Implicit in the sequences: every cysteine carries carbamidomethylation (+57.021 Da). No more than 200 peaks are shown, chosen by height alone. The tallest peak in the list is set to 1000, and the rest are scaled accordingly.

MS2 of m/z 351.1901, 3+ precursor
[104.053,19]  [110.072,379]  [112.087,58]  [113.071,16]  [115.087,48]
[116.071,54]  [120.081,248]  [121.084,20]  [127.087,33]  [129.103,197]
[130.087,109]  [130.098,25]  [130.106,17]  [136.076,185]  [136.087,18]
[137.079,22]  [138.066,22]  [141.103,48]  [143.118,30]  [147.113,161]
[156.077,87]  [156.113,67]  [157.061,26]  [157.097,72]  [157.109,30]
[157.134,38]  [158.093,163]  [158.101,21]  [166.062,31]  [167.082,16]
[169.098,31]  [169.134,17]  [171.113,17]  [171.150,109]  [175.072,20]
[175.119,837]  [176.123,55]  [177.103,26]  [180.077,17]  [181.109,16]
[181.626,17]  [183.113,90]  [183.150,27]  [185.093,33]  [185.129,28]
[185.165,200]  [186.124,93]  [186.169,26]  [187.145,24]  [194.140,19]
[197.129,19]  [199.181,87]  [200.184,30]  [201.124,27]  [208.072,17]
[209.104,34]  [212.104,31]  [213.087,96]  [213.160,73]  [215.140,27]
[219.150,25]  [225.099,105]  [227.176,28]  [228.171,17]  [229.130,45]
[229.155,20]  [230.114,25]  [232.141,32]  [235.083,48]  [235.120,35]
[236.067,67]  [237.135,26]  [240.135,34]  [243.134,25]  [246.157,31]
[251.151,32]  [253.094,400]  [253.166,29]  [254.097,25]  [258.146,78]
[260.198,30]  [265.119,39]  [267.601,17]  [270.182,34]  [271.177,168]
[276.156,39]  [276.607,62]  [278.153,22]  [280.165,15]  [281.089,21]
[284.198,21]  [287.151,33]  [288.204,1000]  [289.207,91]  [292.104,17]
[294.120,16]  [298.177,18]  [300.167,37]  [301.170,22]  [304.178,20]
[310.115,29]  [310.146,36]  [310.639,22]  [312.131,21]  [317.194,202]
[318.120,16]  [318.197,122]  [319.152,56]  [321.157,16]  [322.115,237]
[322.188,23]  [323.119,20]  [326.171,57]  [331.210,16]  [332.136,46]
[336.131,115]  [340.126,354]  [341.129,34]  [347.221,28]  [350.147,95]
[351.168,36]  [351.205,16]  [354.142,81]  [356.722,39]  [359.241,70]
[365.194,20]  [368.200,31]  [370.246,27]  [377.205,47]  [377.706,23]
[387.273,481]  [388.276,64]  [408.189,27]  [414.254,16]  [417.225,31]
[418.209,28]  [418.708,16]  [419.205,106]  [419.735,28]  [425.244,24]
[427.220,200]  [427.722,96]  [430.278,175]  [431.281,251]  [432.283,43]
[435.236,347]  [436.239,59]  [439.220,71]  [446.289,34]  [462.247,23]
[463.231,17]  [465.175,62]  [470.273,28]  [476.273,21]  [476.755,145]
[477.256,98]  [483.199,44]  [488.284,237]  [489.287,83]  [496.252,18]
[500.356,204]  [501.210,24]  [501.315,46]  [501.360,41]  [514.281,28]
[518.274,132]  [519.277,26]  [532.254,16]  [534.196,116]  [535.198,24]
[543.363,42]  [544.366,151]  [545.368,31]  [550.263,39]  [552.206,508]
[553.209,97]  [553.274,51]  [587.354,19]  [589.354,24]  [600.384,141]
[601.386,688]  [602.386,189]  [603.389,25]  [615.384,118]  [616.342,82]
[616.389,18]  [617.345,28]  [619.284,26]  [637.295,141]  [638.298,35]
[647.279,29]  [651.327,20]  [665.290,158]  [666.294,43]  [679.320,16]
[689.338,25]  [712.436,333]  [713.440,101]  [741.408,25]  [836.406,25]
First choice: SDHPDLVLR
Certainty: 99%
Next best: none found
Mods: none
Calculated monoisotopic mass: 1050.5458 Da
Cleavages seen: 6 of 8
Protein match: single-stranded DNA cytosine deaminase (Apobec3b, G3I2J2)
Protein's organism: Cricetulus griseus
Peak labels: 110.072 = immonium H; 112.087 = immonium R-NH3; 157.109 = y1-H2O; 158.093 = y1-NH3; 175.072 = a2; 175.119 = y1; 176.123 = y1 isotope; 185.093 = internal PD-CO; 185.165 = internal LV-CO; 186.169 = internal LV-CO isotope; 194.140 = y3 2+; 213.087 = internal PD; 213.160 = internal LV; 225.099 = internal DH-CO; 235.120 = internal HP; 253.094 = internal DH; 254.097 = internal DH isotope; 267.601 = b5-H2O 2+; 271.177 = y2-NH3; 276.607 = b5 2+; 288.204 = y2; 289.207 = y2 isotope; 312.131 = a3; 322.115 = b3-H2O; 323.119 = b3-H2O isotope; 326.171 = internal PDL; 340.126 = b3; 341.129 = b3 isotope; 350.147 = internal DHP; 356.722 = y6 2+; 370.246 = y3-NH3; 387.273 = y3; 388.276 = y3 isotope; 425.244 = internal PDLV; 463.231 = internal HPDL; 465.175 = internal DHPD; 500.356 = y4; 501.360 = y4 isotope; 534.196 = b5-H2O; 535.198 = b5-H2O isotope; 552.206 = b5; 553.209 = b5 isotope; 615.384 = y5; 616.389 = y5 isotope; 637.295 = a6; 638.298 = a6 isotope; 647.279 = b6-H2O; 665.290 = b6; 666.294 = b6 isotope; 712.436 = y6; 713.440 = y6 isotope

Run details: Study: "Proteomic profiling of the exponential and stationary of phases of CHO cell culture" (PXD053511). Origin (species): Cricetulus griseus. Sample conditions: strain: CHO-K1GS (non-antibody producing); material: cell pellet; medium: CD FortiCHO with 4 mM L-glutamine; treatment: cycloheximide before harvest; dose: 100 µg/ml for 5 min; time: 96 h (exponential phase). For digestion, trypsin was used. The instrument in this experiment was Orbitrap Eclipse; ions were fragmented by HCD.